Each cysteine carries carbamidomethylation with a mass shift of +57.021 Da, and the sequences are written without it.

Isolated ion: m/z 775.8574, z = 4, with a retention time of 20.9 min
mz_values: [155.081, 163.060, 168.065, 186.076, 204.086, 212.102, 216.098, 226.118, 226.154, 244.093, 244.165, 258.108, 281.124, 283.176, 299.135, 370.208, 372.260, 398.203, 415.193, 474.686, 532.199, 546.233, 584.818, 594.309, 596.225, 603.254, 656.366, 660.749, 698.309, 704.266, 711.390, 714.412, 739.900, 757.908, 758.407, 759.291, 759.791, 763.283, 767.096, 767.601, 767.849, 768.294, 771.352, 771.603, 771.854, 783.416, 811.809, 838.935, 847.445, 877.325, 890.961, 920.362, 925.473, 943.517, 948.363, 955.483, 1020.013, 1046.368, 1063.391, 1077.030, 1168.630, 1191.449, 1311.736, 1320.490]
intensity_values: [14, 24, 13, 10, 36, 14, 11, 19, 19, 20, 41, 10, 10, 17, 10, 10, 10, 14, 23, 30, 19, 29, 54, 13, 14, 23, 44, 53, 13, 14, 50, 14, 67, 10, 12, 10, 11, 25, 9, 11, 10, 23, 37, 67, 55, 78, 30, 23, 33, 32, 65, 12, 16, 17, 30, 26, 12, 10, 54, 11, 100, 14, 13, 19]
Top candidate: REEMGCNADQESQSGPGVPQTQGGEVKPK (0.99)
Chemical formula: C124H202N40O49S2 | Theoretical neutral mass: 3099.3986 Da | Intensity explained: 82% | Cleavages seen: 18 of 28 | Measured neutral mass: 3099.400 Da | Stretches of unproven order: R1-E3, P16-V18, P19-Q20, T21-Q22, G23-V26, P28-K29
Peak labels:
155.081: internal GP
212.102: internal GPG
216.098: internal SQ
226.118: internal PQ
226.154: y2-H2O
244.093: internal DQ
244.165: y2
258.108: internal QE
299.135: internal SGPG
372.260: y3
415.193: b3
474.686: b8++
532.199: b9++
546.233: b4
584.818: y11++
594.309: y18+++
596.225: b10++
603.254: b5
660.749: b11++
704.266: b12++
711.390: y14++
714.412: y7
739.900: y15++
759.291: b13-H2O++
759.791: b13-H2O++ isotope
763.283: b6
768.294: b13++
771.352: prec-H2O++++
771.603: prec-NH3++++
771.854: prec-NH3++++ isotope
783.416: y16++
811.809: b14++
838.935: y17-NH3++
847.445: y17++
877.325: b7
890.961: y18++
943.517: y9
948.363: b8
955.483: y19++
1046.368: b9-NH3
1063.391: b9
1077.030: y21++
1168.630: y11
1191.449: b10
1320.490: b11

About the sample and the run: Proteins were cut into peptides with trypsin. For these spectra the fragmentation method was HCD.